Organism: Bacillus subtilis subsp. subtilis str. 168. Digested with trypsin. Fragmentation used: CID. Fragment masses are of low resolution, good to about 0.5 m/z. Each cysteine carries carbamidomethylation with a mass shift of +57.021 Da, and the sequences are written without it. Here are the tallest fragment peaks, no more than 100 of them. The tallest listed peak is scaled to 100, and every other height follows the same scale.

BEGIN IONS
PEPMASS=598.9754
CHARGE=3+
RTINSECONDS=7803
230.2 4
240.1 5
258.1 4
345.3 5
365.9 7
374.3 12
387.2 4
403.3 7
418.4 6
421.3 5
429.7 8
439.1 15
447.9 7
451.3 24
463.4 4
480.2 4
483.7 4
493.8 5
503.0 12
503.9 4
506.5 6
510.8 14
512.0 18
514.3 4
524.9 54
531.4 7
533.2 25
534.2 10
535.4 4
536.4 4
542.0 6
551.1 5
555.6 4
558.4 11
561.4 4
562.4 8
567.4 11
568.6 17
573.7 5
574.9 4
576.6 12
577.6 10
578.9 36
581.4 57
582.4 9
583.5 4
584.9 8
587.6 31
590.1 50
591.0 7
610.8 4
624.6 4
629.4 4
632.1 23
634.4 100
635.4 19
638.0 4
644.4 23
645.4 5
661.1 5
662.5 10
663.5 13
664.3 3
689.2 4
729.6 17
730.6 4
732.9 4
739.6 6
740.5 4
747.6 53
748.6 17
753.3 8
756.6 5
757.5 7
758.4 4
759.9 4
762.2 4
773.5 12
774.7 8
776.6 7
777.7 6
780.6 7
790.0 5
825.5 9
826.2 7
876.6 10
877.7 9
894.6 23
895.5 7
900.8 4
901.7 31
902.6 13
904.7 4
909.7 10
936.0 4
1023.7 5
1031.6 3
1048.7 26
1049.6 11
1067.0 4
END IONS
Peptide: (carb)-TKEEIEQFLTDSLAK
Est. probability: 70%
Annotated peaks: a3 or y7²⁺ = 374.3, y4 = 418.4, y8²⁺ = 447.9, b7²⁺ = 451.3, y9-H2O²⁺ = 503.0, y9²⁺ = 512.0, b4-NH3 = 514.3, b8²⁺ = 524.9, b4 = 531.4, y10-H2O²⁺ = 567.4, y10²⁺ = 576.6, b9²⁺ = 581.4, b10²⁺ = 632.1, y6 = 634.4, y6 M+1 = 635.4, b5 = 644.4, b5 M+1 = 645.4, b12²⁺ = 732.9, y7 = 747.6, y7 M+1 = 748.6, b6 = 773.5, y14²⁺ = 826.2, y8-H2O = 876.6, y8 = 894.6, y8 M+1 = 895.5, b7 = 901.7, b7 M+1 = 902.6, b8 = 1048.7, b8 M+1 = 1049.6